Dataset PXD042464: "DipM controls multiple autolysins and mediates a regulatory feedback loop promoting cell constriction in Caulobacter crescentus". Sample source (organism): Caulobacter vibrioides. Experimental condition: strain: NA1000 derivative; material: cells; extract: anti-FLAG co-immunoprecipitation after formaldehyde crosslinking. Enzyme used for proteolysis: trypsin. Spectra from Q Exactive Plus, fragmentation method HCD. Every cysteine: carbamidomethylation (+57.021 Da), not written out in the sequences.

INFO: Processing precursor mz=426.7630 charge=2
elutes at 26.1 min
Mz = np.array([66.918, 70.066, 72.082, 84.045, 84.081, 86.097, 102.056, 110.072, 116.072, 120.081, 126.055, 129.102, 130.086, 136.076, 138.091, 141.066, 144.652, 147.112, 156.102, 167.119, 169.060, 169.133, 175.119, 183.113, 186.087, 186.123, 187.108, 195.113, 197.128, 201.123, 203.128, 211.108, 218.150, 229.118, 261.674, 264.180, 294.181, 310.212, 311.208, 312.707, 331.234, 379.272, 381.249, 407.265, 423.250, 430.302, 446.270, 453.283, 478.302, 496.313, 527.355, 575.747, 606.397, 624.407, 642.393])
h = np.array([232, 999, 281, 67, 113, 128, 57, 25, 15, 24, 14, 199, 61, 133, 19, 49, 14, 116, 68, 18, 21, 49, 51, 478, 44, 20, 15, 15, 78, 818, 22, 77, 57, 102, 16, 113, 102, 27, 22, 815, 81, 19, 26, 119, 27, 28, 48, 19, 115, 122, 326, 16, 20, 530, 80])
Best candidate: EVPPVLAK 99%
Formula: C40H69N9O11
Calculated monoisotopic mass: 851.5117 Da
Precursor error: -0.2 ppm
Matched intensity: 77%
Bond coverage: 6 of 7
Source protein: Uncharacterized protein (CCNA_03889, A0A0H3ICS0)
Residues: 61-68
Species: Caulobacter vibrioides
Neutral mass: 851.511 Da
Peaks accounted for:
ion	m/z
imm(P)	70.066
imm(V)	72.082
imm(E-18)	84.045
imm(K-17)	84.081
imm(L/I)	86.097
a1	102.056
y1-18	129.102
y1-17	130.086
y1	147.112
int(PP-28)	167.119
int(VP-28)	169.133
int(PP)	195.113
int(VP)	197.128
a2	201.123
b2-18	211.108
y2	218.150
b2	229.118
y5^2	264.180
int(VPP)	294.181
int(PVL)	310.212
y6^2	312.707
y3	331.234
int(PVLA)	381.249
int(PPVL)	407.265
y4	430.302
int(PPVLA)	478.302
y5	527.355
y6	624.407